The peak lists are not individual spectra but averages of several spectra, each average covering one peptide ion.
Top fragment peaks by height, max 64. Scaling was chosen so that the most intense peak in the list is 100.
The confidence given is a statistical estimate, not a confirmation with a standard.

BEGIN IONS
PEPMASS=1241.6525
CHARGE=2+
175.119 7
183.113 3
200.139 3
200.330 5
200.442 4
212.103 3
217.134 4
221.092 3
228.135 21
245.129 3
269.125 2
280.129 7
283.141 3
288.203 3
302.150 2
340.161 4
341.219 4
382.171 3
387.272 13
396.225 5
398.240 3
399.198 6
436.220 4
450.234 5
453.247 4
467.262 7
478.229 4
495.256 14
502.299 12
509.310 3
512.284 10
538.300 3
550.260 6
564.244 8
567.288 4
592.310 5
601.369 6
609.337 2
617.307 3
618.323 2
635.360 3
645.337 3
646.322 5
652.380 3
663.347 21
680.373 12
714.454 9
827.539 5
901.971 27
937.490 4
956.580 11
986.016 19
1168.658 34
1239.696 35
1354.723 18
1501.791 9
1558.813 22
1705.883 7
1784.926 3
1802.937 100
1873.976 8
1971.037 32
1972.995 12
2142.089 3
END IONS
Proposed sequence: LNIGNPAPFGFDAPDEILVDVIR
Estimated probability: 99%
Modifications: none | Theoretical neutral mass: 2481.2904 Da | Share of listed intensity explained: 85% | Backbone bonds with an ion: 20 of 22 | From protein: Glutamate-pyruvate aminotransferase AlaA (alaA, P0A959) | Taxon: Escherichia coli | Order not fixed by the main ion series: L1-N2, P14-D15
Peak assignments: 175.119 is y(1), 200.139 is a(2), 212.103 is internal NP, 217.134 is internal PF-CO, 228.135 is b(2), 245.129 is internal PF, 269.125 is internal GNP, 283.141 is internal NPA, 288.203 is y(2), 302.150 is internal PFG, 340.161 is internal GNPA, 341.219 is b(3), 387.272 is y(3), 398.240 is b(4), 399.198 is internal NIGN, 495.256 is b(5)-NH3, 502.299 is y(4), 512.284 is b(5), 564.244 is internal PFGFD, 592.310 is b(6)-NH3, 601.369 is y(5), 609.337 is b(6), 617.307 is internal PAPFGF, 652.380 is a(7), 663.347 is b(7)-NH3, 680.373 is b(7), 714.454 is y(6), 827.539 is y(7), 901.971 is y(16) 2+, 937.490 is y(17) 2+, 956.580 is y(8), 986.016 is y(18) 2+, 1168.658 is y(10), 1239.696 is y(11), 1354.723 is y(12), 1501.791 is y(13), 1558.813 is y(14), 1705.883 is y(15), 1784.926 is y(16)-H2O, 1802.937 is y(16), 1873.976 is y(17), 1971.037 is y(18), 2142.089 is y(20)

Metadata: The sample was prepared from Escherichia coli. Tandem mass spectra were obtained by HCD.